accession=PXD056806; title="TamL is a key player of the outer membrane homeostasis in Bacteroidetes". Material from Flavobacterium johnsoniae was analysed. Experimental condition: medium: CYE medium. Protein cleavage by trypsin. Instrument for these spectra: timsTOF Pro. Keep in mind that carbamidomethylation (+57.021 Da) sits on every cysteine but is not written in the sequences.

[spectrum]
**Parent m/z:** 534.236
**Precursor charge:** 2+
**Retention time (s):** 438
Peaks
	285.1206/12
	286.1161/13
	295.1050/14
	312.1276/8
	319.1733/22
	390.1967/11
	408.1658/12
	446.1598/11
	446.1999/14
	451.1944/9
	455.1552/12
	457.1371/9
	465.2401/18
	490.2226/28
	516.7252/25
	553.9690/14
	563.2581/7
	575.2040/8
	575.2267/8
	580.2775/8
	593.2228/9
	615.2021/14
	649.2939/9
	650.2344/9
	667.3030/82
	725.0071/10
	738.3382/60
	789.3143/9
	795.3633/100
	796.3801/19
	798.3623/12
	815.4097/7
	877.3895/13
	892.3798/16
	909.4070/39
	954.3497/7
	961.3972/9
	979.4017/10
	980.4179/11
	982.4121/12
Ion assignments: 465.2401: y4, 580.2775: y5 +D, 667.3030: y6 +S, 738.3382: y7 +A, 795.3633: y8 +G, 909.4070: y9 +N, 649.2939: y6-H2O, 892.3798: y9-NH3, 446.1999: y9-H2O^2+, 979.4017: y10-NH3, 312.1276: b4-H2O, 789.3143: b9-H2O
Best candidate: ASNGASDFGNK
Chance of being right: 90%
Chemical formula: C43H66N14O18
Intensity explained: 52%
Bonds covered: 6 of 10
Source protein: Phosphoribosylformylglycinamidine synthase (purL, A0A1J7BM76)
Measured neutral mass: 1066.457 Da